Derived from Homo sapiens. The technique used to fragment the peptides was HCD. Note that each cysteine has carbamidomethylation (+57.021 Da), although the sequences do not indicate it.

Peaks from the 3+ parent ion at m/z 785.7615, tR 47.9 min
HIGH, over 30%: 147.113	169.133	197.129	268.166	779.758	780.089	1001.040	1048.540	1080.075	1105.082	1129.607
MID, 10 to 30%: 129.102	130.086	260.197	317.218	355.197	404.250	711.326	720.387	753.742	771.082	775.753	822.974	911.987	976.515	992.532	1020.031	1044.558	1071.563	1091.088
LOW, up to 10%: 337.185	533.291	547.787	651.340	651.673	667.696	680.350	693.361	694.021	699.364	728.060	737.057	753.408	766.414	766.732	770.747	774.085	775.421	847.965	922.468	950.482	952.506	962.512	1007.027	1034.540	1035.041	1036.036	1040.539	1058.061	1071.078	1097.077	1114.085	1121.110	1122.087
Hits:
1. PVASPSGDARRLTVSSLQESGLK | 99%
PTMs: none
Chemical formula: C99H171N31O35
Calculated monoisotopic mass: 2354.2554 Da
Precursor error: +3.1 ppm
Protein: Filamin-A (FLNA, P21333)
Precursor neutral mass: 2354.263 Da
Marked peaks: 169.133 a2 | 1080.075 y21²⁺ | 780.089 precursor-NH3³⁺ | 1048.540 b21²⁺ | 197.129 b2 | 147.113 y1 | 779.758 precursor-H2O³⁺ | 1105.082 b22²⁺ | 1001.040 y19²⁺ | 1129.607 y22²⁺ | 268.166 b3 | 822.974 y15²⁺ | 976.515 b19²⁺ | 1044.558 y20²⁺ | 404.250 y4 | 355.197 b4 | 129.102 y1-H2O | 1071.563 y21-NH3²⁺ | 130.086 y1-NH3 | 317.218 y3 | 260.197 y2 | 1020.031 b20²⁺ | 753.742 y22³⁺ 13C | 720.387 y21³⁺ | 711.326 b8 | 992.532 y19-NH3²⁺ | 911.987 b18²⁺ | 1036.036 y20-NH3²⁺ | 753.408 y22³⁺ | 1071.078 y21-H2O²⁺ | 337.185 b4-H2O | 533.291 y5 | 547.787 b11²⁺ | 847.965 b17²⁺ | 952.506 y18²⁺